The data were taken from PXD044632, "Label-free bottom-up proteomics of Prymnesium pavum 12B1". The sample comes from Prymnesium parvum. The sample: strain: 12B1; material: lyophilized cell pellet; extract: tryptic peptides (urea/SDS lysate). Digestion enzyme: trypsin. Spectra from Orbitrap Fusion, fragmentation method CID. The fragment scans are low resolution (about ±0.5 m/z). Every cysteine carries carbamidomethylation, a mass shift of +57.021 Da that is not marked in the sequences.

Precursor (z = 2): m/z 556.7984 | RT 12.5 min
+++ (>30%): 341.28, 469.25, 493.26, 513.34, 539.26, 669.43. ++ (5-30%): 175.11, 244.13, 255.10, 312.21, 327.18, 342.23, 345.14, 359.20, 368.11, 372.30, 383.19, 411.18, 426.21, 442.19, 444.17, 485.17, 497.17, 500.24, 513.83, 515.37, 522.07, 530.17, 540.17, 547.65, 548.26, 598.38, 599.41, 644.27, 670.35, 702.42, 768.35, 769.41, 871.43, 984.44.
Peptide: SGAEVAEKPPK (99%)
Modified residues: none
Chemical formula: C48H81N13O17
Precursor mass error: -4.6 ppm
Share of listed intensity explained: 47%
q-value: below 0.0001
Measured neutral mass: 1111.582 Da
What each peak is:
y2	244.13
b4-H2O	327.18
y3	341.28
b4	345.14
b5-H2O	426.21
b5	444.17
y4	469.25
b6-H2O	497.17
y10^2	513.34
b6	515.37
precursor-H2O^2	547.65
y5	598.38
y5 M+1	599.41
b7	644.27
y6	669.43
y6 M+1	670.35
y7	768.35